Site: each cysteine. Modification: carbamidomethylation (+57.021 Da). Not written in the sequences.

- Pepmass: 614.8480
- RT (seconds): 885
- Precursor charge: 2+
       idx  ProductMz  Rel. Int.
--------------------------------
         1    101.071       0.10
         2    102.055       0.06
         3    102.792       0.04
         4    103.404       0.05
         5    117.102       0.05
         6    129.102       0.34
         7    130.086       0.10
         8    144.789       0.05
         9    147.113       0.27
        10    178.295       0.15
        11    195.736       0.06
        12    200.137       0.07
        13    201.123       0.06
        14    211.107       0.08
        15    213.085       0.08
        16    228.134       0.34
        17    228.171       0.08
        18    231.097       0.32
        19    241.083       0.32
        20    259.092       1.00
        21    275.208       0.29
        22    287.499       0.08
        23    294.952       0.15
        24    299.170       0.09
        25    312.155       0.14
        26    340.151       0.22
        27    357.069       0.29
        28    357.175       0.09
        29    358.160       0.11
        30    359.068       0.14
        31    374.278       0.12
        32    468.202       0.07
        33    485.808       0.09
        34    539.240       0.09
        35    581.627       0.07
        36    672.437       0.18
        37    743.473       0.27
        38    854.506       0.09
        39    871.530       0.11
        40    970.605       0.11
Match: EEVQAANIVKK (firm, 99%)
Mods: none
Chemical formula: C53H93N15O18
Calculated mass: 1227.6823 Da
Precursor mass error: -0.7 ppm
Protein: Tyrosine-protein kinase BAZ1B (XELAEV_18011800mg, A0A974DMJ9)
Position in protein: 785-795
Organism: Xenopus laevis
Precursor neutral mass: 1227.681 Da
Order not fixed by the main ion series: A6-I8
Peaks accounted for: {"101.071": "imm(Q)", "102.055": "a1", "129.102": "y1-H2O", "130.086": "y1-NH3", "147.113": "y1", "200.137": "int. VQ-CO", "228.134": "int. VQ", "228.171": "int. VK", "231.097": "a2", "241.083": "b2-H2O", "259.092": "b2", "275.208": "y2", "299.170": "int. VQA", "340.151": "b3-H2O", "357.175": "int. EVQ", "358.160": "b3", "374.278": "y3", "468.202": "b4-H2O", "485.808": "y9 2+", "539.240": "b5-H2O", "672.437": "y6", "743.473": "y7", "854.506": "y8-NH3", "871.530": "y8", "970.605": "y9"}

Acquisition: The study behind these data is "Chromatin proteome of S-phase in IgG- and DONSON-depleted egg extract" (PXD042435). Source organism: Xenopus laevis. Recorded for this sample: material: egg extract replicating chromatin; fraction: band 04. Protein digestion was performed with trypsin. MS used: Orbitrap Fusion Lumos.